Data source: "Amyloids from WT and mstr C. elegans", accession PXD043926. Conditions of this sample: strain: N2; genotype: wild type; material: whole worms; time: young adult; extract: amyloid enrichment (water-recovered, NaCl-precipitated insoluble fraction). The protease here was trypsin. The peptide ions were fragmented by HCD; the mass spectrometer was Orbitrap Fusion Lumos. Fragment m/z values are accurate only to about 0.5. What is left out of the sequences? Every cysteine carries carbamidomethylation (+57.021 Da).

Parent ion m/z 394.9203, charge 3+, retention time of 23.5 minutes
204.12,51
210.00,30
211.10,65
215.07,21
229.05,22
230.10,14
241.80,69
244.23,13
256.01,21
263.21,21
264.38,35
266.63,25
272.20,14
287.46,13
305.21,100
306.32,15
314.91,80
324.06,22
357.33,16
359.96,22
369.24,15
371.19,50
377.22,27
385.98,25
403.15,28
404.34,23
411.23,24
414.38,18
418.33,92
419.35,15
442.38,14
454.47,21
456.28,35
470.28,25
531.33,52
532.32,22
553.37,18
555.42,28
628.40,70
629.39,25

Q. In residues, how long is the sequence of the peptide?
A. 11 residues in total.

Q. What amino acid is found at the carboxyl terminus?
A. K, that is, lysine.

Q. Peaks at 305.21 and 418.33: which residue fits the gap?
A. A gap of 113.12 fits leucine or isoleucine (L/I), residue mass 113.08.

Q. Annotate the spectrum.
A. 204.12 [y2], 305.21 [y3], 418.33 [y4], 531.33 [y5], 266.63 [y5²⁺], 628.40 [y6], 314.91 [y6²⁺], 456.28 [b4], 555.42 [b5], 357.33 [b3 or y10³⁺], 419.35 [y4+i], 532.32 [y5+i], 629.39 [y6+i]

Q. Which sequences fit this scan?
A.
1. IKDVVPIITGK [99%]

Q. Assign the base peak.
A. The ion at m/z 305.21 is y3, corresponding to the last 3 residues (TGK), charge 1+.